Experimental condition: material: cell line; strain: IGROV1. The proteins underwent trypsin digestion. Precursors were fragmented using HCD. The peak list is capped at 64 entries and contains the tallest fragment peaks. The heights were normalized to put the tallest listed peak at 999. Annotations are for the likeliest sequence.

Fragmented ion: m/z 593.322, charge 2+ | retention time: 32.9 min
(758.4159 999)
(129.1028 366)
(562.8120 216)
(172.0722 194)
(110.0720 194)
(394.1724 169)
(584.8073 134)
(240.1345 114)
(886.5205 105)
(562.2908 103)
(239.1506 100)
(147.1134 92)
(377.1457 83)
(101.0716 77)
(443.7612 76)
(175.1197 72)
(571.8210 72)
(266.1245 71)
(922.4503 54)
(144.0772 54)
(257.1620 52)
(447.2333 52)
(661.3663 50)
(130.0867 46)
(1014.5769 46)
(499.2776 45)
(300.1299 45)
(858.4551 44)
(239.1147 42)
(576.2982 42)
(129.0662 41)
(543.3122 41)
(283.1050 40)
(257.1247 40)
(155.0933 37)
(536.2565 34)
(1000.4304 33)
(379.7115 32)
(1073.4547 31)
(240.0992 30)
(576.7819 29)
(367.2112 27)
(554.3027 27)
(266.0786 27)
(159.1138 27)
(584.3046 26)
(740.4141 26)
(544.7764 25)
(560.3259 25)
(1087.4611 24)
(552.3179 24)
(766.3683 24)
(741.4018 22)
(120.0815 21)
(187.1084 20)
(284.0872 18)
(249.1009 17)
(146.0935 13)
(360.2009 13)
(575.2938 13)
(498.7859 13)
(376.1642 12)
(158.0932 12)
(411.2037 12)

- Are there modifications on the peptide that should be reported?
  Yes, the peptide carries carbamylation on the N-terminus.

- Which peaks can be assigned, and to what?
  175.1197 is y1, 360.2009 is y3, 447.2333 is y4, 560.3259 is y5, 661.3663 is y6, 758.4159 is y7, 379.7115 is y7^2, 886.5205 is y8, 443.7612 is y8^2, 1014.5769 is y9, 172.0722 is b1, 300.1299 is b2, 158.0932 is y1-NH3, 740.4141 is y7-H2O, 741.4018 is y7-NH3, 498.7859 is y9-H2O^2, 499.2776 is y9-NH3^2, 283.1050 is b2-NH3, 411.2037 is b3-NH3, 144.0772 is a1, 584.8073 is precursor-NH3^2, 257.1620 is QK internal, 584.3046 is PTLSGQ internal, 101.0716 is imm Q

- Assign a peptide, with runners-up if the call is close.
  1) (carb)-QQKPTLSGQR (prob. 0.99)

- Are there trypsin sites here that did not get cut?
  No.

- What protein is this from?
  eIF5-mimic protein 2 (BZW1, Q7L1Q6), residues 6 to 15.

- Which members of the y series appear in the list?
  y1, y3, y4, y5, y6, y7, y8 and y9.